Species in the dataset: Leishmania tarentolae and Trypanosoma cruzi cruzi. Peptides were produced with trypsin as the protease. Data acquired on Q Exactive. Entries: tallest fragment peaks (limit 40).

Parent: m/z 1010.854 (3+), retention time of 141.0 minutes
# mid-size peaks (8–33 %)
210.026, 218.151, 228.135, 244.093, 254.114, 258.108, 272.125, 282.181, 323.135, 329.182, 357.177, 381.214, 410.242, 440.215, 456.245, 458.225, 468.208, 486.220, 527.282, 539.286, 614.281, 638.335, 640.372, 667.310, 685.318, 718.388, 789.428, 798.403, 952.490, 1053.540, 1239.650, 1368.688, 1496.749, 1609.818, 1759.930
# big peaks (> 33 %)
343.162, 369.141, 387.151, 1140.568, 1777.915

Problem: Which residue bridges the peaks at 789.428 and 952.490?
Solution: A residue mass of 163.063, that of tyrosine (Y), matches the observed gap of 163.062.

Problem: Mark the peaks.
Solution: 1777.915 (y16); 1140.568 (b11); 369.141 (b4-H2O); 343.162 (internal DVQ); 387.151 (b4); 244.093 (internal NE); 357.177 (internal NEI); 685.318 (b7); 456.245 (internal LVNE); 1496.749 (y13); 486.220 (b5); 539.286 (internal PALQE); 667.310 (b7-H2O); 1368.688 (y12); 468.208 (b5-H2O); 410.242 (internal PALQ); 1239.650 (y11); 381.214 (y3); 458.225 (a5); 798.403 (b8); 254.114 (b3-H2O); 258.108 (internal QE); 789.428 (y7); 282.181 (internal IPA); 1053.540 (y9); 614.281 (b6); 718.388 (y6); 952.490 (y8); 1759.930 (y16-H2O); 1609.818 (y14); 228.135 (internal VQ); 218.151 (y2); 272.125 (b3)

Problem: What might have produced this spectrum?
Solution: EAADVQALVNEIPALQEVSTYASHLYAK
Estimated confidence: confident, 99%

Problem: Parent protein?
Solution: Uncharacterized protein (LtaPh_2209500, A0A640KGX4, Leishmania tarentolae), residues 719 to 746.

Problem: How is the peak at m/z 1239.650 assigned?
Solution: m/z 1239.650 is identified as y11, representing the last 11 residues (VSTYASHLYAK), charge 1+.

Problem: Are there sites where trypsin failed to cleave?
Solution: Zero.

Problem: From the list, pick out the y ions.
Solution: y2, y3, y6, y7, y8, y9, y11, y12, y13, y14 and y16.